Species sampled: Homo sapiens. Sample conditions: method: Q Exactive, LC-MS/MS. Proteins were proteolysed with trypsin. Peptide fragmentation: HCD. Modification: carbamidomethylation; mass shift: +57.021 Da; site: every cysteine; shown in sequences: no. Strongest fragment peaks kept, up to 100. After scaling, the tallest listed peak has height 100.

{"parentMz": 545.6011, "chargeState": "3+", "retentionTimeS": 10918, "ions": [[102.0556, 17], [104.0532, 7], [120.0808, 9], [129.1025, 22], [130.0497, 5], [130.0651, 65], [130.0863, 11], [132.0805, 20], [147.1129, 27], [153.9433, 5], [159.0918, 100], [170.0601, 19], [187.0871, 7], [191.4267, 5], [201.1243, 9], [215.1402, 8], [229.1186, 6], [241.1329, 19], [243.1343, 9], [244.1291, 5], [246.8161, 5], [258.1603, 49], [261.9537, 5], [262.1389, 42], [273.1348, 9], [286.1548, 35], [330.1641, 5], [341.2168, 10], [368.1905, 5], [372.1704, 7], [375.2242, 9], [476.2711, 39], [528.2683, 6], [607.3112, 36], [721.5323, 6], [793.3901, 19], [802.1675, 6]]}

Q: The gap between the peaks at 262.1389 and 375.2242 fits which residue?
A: Measured gap 113.0853 versus residue mass 113.0841: a match to leucine or isoleucine (L/I).

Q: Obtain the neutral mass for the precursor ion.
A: Take the m/z, subtract 1.00728, multiply what remains by 3, and you get 1633.781 Da.

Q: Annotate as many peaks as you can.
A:
y1	147.1129
y2	262.1389
y3	375.2242
y4	476.2711
y5	607.3112
y6	793.3901
b2	286.1548
y1-H2O	129.1025
y1-NH3	130.0863
y2-H2O	244.1291
a2	258.1603
internal LD-CO	201.1243
internal TL	215.1402
internal LD	229.1186
internal IE	243.1343
internal TLD	330.1641
Imm-E	102.0556
Imm-M	104.0532
Imm-W	159.0918

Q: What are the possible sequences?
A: {"WVIEEANWMTLDK": "99%"}